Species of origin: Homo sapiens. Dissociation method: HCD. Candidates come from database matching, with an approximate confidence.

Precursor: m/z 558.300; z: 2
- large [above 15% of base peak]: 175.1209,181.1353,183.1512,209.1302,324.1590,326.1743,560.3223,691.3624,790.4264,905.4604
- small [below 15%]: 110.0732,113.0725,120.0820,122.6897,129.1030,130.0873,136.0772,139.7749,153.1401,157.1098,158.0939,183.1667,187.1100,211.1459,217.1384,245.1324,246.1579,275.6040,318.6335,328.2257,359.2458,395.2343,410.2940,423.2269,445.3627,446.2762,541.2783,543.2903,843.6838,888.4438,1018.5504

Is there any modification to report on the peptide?
No, none.

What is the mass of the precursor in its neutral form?
1114.585 Da, where the mass equals 2 times (m/z − 1.00728).

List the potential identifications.
PIDVMNSIAR (0.99)

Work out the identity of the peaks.
157.1098 y1-H2O, 158.0939 y1-NH3, 175.1209 y1, 183.1512 a2, 211.1459 b2, 246.1579 y2, 326.1743 b3, 359.2458 y3, 446.2762 y4, 543.2903 y5-NH3, 560.3223 y5, 691.3624 y6, 790.4264 y7, 888.4438 y8-NH3, 905.4604 y8, 1018.5504 y9

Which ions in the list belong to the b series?
b2 and b3.

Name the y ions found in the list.
y1, y2, y3, y4, y5, y6, y7, y8 and y9.

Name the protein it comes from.
V-type proton ATPase subunit B, kidney isoform (ATP6V1B1, P15313), residues 170 to 179.